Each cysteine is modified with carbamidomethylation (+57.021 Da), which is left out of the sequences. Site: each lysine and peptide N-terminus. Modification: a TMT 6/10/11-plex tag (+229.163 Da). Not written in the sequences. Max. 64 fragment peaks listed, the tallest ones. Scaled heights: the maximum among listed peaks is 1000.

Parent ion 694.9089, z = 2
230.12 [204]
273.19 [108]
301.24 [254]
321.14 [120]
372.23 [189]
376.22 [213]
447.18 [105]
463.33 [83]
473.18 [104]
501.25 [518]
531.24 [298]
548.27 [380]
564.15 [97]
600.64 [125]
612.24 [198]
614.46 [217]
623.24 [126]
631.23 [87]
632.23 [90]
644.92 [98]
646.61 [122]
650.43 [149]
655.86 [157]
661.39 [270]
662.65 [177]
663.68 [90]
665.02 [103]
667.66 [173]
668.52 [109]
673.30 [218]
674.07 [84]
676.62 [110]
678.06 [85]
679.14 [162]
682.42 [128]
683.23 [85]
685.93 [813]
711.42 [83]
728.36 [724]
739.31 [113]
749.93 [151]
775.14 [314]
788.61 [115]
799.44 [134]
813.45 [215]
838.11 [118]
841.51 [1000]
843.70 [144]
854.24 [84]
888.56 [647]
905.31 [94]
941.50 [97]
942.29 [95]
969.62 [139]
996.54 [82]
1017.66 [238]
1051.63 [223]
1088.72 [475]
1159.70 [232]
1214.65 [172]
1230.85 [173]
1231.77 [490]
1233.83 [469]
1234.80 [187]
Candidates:
  AAELNIPLYR: secure
Modified residues: only the fixed ones | Calculated mass: 1387.8026 Da | Bonds covered: 8 of 9 | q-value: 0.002 | Specificity: one end was not made by the enzyme | Residues the ladder does not order: P7-L8
Fragment matches: 548.27 is y4; 661.39 is y5; 888.56 is y7; 1017.66 is y8; 1088.72 is y9; 301.24 is b1; 372.23 is b2; 501.25 is b3; 614.46 is b4; 728.36 is b5; 841.51 is b6; 1051.63 is b8; 1214.65 is b9; 321.14 is y2-NH3; 531.24 is y4-NH3; 711.42 is b5-NH3; 273.19 is a1; 473.18 is a3; 813.45 is a6; 685.93 is precursor-H2O++

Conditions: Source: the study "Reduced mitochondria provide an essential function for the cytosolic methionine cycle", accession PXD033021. The sample originates from Paratrimastix pyriformis. Recorded for this sample: material: cells; tmt channels: differential centrifugation subcellular fractions (LOPIT). The digesting enzyme was trypsin. Fragmentation was carried out by CID, with Orbitrap Fusion as the instrument. Fragment tolerance: 0.5 m/z.